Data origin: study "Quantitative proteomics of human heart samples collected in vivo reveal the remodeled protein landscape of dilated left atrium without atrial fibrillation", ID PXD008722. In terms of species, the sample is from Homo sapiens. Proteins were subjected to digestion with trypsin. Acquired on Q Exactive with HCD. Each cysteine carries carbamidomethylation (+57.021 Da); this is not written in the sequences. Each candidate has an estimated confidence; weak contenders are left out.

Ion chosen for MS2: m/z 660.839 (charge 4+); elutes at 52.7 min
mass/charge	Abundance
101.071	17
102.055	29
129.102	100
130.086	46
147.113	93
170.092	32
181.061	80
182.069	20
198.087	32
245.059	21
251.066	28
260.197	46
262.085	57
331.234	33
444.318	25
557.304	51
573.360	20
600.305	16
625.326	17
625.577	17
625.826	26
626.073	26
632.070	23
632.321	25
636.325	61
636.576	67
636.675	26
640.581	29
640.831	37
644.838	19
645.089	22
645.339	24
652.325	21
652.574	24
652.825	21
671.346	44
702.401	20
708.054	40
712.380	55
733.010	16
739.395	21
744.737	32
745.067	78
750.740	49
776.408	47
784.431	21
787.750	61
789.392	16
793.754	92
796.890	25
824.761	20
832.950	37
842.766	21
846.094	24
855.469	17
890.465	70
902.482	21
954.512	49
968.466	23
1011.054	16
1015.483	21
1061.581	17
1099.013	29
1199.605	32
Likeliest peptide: NM(ox)EQTIKDLQHRLDEAEQ(deam)IALK (confidence 0.99)
Explained intensity: 53% | Precursor neutral mass: 2639.327 Da | Order taken from the database: H11-D14, E15-A16
Annotation: 147.11 -> y1, 260.20 -> y2, 331.23 -> y3, 444.32 -> y4, 573.36 -> y5, 702.40 -> y6, 902.48 -> y8, 712.38 -> y12 2+, 776.41 -> y13 2+, 832.95 -> y14 2+, 890.47 -> y15 2+, 954.51 -> y16 2+, 636.68 -> y16 3+, 1011.05 -> y17 2+, 1061.58 -> y18 2+, 708.05 -> y18 3+, 750.74 -> y19 3+, 793.75 -> y20 3+, 842.77 -> y21 3+, 262.09 -> b2, 1099.01 -> b18 2+, 733.01 -> b18 3+, 129.10 -> y1-H2O, 130.09 -> y1-NH3, 198.09 -> b2-CH4SO, 245.06 -> b2-NH3, 644.84 -> p-CH4SO 4+, 101.07 -> immonium Q, 102.06 -> immonium E, 645.09 -> p-CH4SO 4+ isotope, 645.34 -> p-CH4SO 4+ 2nd isotope